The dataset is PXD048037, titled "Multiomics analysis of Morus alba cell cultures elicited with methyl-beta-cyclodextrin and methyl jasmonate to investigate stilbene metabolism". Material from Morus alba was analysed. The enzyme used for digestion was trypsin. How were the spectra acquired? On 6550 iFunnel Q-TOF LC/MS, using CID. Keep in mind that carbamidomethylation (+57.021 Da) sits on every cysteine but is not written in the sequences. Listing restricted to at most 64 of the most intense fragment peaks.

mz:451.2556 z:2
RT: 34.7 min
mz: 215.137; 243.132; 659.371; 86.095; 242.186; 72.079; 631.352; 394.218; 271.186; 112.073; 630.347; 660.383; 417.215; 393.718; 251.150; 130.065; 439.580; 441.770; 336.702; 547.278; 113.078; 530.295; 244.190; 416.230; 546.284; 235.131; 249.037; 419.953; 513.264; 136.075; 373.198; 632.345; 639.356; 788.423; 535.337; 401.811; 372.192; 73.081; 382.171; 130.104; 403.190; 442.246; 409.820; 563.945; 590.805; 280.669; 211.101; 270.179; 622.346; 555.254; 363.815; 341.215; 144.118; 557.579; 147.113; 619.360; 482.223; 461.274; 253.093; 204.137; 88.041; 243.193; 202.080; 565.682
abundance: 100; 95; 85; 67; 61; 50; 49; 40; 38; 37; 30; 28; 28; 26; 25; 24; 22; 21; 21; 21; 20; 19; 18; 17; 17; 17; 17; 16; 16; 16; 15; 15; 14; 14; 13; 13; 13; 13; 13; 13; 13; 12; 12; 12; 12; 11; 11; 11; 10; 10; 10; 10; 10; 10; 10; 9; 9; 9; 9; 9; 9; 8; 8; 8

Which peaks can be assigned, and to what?
147.113 -> y1 +K; 546.284 -> y5; 659.371 -> y6 +I; 788.423 -> y7 +E; 243.132 -> b2 +LE; 242.186 -> y2-H2O; 215.137 -> a2; 442.246 -> parent-H2O 2+; 86.095 -> imm L/I

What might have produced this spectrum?
* LEIDGNIK [90%]

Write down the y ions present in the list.
y1, y5, y6 and y7.